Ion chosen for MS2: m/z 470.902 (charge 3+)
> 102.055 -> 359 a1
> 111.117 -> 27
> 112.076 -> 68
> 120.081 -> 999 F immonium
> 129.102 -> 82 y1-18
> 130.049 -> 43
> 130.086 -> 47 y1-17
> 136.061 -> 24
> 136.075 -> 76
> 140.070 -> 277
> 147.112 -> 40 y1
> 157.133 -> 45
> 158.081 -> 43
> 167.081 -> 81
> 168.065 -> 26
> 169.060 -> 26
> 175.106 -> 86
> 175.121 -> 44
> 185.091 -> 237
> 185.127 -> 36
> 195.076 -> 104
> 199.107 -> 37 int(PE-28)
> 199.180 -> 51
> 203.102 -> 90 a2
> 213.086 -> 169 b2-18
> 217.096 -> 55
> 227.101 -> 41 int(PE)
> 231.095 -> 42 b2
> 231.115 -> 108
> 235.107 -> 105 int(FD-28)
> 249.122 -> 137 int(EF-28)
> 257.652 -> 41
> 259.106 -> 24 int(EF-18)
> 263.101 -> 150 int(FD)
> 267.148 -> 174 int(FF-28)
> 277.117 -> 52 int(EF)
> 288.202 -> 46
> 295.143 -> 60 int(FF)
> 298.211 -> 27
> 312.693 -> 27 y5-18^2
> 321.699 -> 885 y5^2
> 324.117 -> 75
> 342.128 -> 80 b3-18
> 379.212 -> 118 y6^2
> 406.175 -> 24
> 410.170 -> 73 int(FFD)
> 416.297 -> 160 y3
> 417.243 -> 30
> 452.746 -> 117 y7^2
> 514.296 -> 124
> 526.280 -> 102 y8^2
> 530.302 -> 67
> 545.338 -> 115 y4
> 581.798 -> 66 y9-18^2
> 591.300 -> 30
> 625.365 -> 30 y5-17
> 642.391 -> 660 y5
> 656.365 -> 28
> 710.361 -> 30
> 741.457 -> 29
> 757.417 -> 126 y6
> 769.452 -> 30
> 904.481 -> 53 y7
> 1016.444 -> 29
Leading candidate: ETEFFDPELRK
Confidence in the match: 99%
Modified residues: none | Formula: C64H95N15O21 | Calculated mass: 1409.6827 Da | Bond coverage: 8 of 10 | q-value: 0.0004 | Protein match: Acylamino-acid-releasing enzyme (CCNA_03355, A0A0H3CC42) | Taxon: Caulobacter vibrioides | Measured neutral mass: 1409.684 Da

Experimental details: The specimen is from Caulobacter vibrioides NA1000. The study examines three hipBA toxin-antitoxin modules in Caulobacter crescentus and their role in antibiotic persistence and phosphorylation of aminoacyl-tRNA synthetases. These runs are an initial phosphoproteome of unstressed wild-type NA1000 in exponential growth, analysed as strong cation exchange fractions enriched for phosphopeptides. Cells lysed by pressure disruption, TCA/acetone protein precipitation, Lys-C/trypsin digestion, SCX fractionation, Fe-IMAC phosphopeptide enrichment; nano-LC C18 reversed phase, Q Exactive data-dependent MS/MS, positive mode. Recorded for this sample: strain: NA1000; material: cells; genotype: wild type; time: exponential phase; medium: PYE; extract: SCX fraction, IMAC phosphopeptide enrichment. Digest: trypsin. The instrument in this experiment was Q Exactive; ions were fragmented by HCD.